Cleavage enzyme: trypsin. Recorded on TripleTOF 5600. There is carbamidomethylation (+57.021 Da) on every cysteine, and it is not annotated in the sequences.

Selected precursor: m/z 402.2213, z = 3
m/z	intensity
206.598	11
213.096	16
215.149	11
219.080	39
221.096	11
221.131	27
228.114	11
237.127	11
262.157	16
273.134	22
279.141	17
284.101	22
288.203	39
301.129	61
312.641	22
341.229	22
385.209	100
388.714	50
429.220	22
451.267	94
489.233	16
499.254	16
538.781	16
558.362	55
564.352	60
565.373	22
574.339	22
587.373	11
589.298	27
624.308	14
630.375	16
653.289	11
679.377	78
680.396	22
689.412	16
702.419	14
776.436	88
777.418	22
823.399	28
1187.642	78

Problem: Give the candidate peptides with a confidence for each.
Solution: KYHPDLYIR
Confidence in the match: confident
Not ruled out: none close

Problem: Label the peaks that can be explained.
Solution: 288.203 (y2+ +IR); 451.267 (y3+ +Y); 564.352 (y4+ +L); 679.377 (y5+ +D); 776.436 (y6+ +P); 388.714 (y6++); 538.781 (y8++ +YH); 429.220 (b3+ +KYH); 312.641 (b5-NH3++); 489.233 (internal-PDLY)

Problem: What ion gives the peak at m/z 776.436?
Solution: It is y6+ at m/z 776.436: the last 6 residues (PDLYIR), charge 1+.

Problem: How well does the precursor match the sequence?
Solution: Taking 402.2206 as the calculated m/z, the error equals +1.7 ppm.

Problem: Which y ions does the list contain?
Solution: y2, y3, y4, y5, y6 and y8.

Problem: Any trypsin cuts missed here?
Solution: n = 1; after K1.